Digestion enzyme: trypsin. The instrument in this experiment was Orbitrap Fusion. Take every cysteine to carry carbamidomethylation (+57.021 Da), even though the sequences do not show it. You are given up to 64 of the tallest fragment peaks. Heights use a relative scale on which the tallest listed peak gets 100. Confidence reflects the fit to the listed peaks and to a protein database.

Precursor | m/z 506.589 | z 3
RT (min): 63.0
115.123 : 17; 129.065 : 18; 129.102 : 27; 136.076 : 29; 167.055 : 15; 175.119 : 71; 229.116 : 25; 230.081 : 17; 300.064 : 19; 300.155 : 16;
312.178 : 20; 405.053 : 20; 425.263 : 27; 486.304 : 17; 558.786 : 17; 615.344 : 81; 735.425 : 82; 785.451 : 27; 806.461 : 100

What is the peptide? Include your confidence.
AGSSVYM[Oxidation]APNVLHR - very strong, 99%

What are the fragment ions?
b2 (129.065), Imm-Y (136.076), y1 (175.119), y2 (312.178), y3 (425.263), y9^2 (558.786), y6 (735.425), y7 (806.461)
Looks chimeric with: LDAVETPLR, 2+, precursor 507.29. Ions: b2 (229.116), b3 (300.155), y4 (486.304), y5 (615.344), y7 (785.451)